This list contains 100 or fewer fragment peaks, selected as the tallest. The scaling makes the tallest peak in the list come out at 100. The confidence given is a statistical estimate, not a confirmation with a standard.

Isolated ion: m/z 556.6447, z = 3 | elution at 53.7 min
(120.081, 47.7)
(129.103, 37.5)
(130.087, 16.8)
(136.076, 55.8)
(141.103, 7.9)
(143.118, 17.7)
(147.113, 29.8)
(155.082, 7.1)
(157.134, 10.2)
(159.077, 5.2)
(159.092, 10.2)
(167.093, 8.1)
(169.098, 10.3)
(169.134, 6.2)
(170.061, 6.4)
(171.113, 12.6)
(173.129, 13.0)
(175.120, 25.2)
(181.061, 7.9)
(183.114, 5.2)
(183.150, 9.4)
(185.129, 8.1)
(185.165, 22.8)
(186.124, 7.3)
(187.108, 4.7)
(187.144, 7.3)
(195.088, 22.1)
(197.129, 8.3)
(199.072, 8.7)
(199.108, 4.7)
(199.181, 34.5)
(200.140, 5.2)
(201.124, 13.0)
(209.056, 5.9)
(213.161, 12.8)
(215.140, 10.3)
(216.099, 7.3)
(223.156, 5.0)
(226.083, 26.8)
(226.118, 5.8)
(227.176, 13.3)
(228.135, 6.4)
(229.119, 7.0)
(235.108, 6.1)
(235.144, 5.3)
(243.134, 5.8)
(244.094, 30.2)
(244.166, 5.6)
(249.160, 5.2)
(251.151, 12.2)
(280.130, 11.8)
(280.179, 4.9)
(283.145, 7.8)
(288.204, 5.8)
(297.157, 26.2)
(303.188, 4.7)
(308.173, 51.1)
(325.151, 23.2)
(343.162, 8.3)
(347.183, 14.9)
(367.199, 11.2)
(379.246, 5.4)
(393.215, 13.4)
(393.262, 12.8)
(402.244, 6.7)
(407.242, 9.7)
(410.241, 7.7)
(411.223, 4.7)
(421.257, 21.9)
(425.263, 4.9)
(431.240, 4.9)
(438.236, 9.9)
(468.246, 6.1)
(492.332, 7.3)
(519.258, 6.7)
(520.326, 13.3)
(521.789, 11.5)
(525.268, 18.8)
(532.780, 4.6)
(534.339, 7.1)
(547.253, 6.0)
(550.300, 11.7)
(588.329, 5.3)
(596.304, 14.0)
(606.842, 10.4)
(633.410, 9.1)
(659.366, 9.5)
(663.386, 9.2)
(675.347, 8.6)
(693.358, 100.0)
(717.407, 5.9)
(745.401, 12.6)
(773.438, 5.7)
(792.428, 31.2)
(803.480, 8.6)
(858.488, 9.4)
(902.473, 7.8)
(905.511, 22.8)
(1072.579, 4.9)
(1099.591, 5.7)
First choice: ENVILGHLVPAGTGYK
Estimated confidence: 0.99
Next best: none in contention
Modifications: none; Formula: C76H122N20O22; Calculated mass: 1666.9043 Da; Error: +4.8 ppm; Share of listed intensity explained: 49%; Cleavages seen: 13 of 15; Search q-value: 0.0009; Precursor neutral mass: 1666.912 Da; Order not fixed by the main ion series: E1-N2, G14-Y15
Fragment annotation: y1 = 147.113; y3 = 367.199; y4 = 468.246; y5 = 525.268; y6 = 596.304; y7 = 693.358; y7²⁺ = 347.183; y8 = 792.428; y9 = 905.511; y10²⁺ = 521.789; y11 = 1099.591; y11²⁺ = 550.300; y12²⁺ = 606.842; y13²⁺ = 663.386; b2 = 244.094; b3 = 343.162; y1-H2O = 129.103; y1-NH3 = 130.087; y7-H2O = 675.347; b2-H2O = 226.083; b3-H2O = 325.151; b4-H2O = 438.236; b7-H2O = 745.401; b8-H2O = 858.488; a2 = 216.099; internal PAG = 226.118; internal LGH = 308.173; internal GHLV = 407.242; internal ILGH = 421.257; internal PAGTGY = 547.253; immonium Y = 136.076

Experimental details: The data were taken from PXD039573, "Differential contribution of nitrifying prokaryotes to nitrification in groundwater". Conditions of this sample: material: groundwater filter biomass (0.2 µm); setting: karstic carbonate rock aquifer groundwater; extract: phenol-chloroform protein extract, in-gel tryptic digest. Digestion enzyme: trypsin. Spectra were recorded on Q Exactive HF using HCD fragmentation.